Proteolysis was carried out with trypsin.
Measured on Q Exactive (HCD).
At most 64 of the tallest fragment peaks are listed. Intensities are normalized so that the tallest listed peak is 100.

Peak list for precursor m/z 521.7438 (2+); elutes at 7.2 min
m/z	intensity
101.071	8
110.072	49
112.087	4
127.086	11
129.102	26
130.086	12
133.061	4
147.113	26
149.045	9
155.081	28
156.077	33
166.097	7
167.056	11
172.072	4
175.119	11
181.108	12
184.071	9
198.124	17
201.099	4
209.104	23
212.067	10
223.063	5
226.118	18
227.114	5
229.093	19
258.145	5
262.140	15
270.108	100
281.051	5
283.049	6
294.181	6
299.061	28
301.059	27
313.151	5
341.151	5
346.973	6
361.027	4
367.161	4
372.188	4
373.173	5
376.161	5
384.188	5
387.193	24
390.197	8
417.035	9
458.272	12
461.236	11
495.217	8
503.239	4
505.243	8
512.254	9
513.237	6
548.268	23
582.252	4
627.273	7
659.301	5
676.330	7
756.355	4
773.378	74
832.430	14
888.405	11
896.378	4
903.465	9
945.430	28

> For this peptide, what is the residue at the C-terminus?
K (lysine).

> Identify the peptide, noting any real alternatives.
PGDPQSAQDK
Confidence in the match: confident

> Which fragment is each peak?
[(270.108, "b(3)"), (773.378, "y(7)"), (155.081, "b(2)"), (945.430, "y(9)"), (129.102, "y(1)-H2O"), (147.113, "y(1)"), (387.193, "y(7)++"), (548.268, "y(5)"), (226.118, "internal PQ"), (198.124, "internal PQ-CO"), (262.140, "y(2)"), (130.086, "y(1)-NH3"), (127.086, "a(2)"), (888.405, "y(8)"), (461.236, "y(4)"), (390.197, "y(3)"), (495.217, "b(5)"), (101.071, "imm(Q)"), (676.330, "y(6)"), (627.273, "internal PQSAQD"), (373.173, "y(3)-NH3"), (659.301, "y(6)-NH3"), (384.188, "internal PQSA"), (313.151, "internal PQS"), (367.161, "b(4)"), (896.378, "b(9)"), (372.188, "y(3)-H2O"), (756.355, "y(7)-NH3"), (582.252, "b(6)")]

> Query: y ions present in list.
y1, y2, y3, y4, y5, y6, y7, y8 and y9.